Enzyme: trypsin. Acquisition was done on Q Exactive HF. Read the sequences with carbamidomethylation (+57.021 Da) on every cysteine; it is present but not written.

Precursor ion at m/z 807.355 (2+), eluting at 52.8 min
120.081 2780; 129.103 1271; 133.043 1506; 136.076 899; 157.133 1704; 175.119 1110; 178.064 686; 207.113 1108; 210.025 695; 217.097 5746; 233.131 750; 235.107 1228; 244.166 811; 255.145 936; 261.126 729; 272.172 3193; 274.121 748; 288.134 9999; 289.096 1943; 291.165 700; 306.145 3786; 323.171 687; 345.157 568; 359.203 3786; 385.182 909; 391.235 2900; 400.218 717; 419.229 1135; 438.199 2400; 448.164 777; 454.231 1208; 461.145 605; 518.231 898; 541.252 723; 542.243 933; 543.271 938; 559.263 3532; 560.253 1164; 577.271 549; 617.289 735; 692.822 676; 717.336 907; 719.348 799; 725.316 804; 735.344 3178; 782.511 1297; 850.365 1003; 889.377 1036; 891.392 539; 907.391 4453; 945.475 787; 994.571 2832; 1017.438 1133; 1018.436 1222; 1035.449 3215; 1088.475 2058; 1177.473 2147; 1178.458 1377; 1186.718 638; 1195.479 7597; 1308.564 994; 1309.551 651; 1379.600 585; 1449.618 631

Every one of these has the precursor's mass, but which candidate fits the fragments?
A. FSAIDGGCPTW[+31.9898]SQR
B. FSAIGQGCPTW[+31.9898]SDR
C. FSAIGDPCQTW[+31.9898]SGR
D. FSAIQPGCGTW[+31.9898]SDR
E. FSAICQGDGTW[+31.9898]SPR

Option E. The counts of b and y ions that match are 7 for A, 7 for B, 7 for C, 7 for D and 15 for E.

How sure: 90%
Explained peaks:
120.081: Imm-F
133.043: Imm-C(cam)
175.119: y1
207.113: a2
217.097: b2-H2O
235.107: b2
255.145: y2-NH3
272.172: y2
274.121: int IC
288.134: b3-H2O
289.096: int CQ
306.145: b3
345.157: int AIC
359.203: y3
391.235: a4
419.229: b4
461.145: int CQGD
518.231: y9++
559.263: y4-H2O
577.271: y4
717.336: y6-H2O
735.344: y6
850.365: y7
889.377: y8-H2O
907.391: y8
1017.438: y9-H2O
1018.436: y9-H2O 13C
1035.449: y9
1177.473: y10-H2O
1178.458: y10-NH3
1195.479: y10
1308.564: y11
1379.600: y12
1449.618: y13-NH3